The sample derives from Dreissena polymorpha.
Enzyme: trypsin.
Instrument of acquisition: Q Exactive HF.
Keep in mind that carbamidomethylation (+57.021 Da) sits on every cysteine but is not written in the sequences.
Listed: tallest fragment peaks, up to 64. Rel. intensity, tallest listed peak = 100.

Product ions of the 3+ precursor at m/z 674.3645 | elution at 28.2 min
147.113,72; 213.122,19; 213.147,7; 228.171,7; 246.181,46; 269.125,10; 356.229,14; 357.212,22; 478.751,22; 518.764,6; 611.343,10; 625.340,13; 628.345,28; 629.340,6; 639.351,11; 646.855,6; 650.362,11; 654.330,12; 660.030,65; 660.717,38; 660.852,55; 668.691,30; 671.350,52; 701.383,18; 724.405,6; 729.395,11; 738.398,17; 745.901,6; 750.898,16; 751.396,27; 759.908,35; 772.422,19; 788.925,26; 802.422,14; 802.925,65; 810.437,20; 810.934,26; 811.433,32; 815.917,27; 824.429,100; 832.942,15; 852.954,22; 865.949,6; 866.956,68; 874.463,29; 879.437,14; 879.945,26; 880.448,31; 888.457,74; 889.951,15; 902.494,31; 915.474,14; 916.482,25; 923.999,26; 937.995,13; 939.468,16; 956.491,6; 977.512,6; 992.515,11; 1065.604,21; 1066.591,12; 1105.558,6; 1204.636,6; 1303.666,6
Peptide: VK[+43.0058]ERDERPPVAPTEQVK
Confidence: 0.85
Modifications: carbamylation on K2
Formula: C86H145N27O29
Error: +0.8 ppm
Intensity explained: 65%
Backbone bonds with an ion: 10 of 16
Fragment matches: y1 (147.113), y2-H2O (228.171), y2 (246.181), y3-H2O (356.229), y3-NH3 (357.212), b7++ (478.751), b8-NH3++ (518.764), y11++ (611.343), b10++ (625.340), b5-NH3 (654.330), b11++ (660.852), precursor-NH3+++ (668.691), b5 (671.350), y6 (701.383), b13-H2O++ (750.898), b13-NH3++ (751.396), b13++ (759.908), y7 (772.422), y14-H2O++ (802.422), y14-NH3++ (802.925), y14++ (811.433), b14-NH3++ (815.917), b14++ (824.429), y15-H2O++ (866.956), b15-H2O++ (879.437), b15-NH3++ (879.945), b15-NH3++ iso1 (880.448), b15++ (888.457), b16++ (937.995), b7-NH3 (939.468), b7 (956.491), y10 (1065.604), b11-NH3 (1303.666)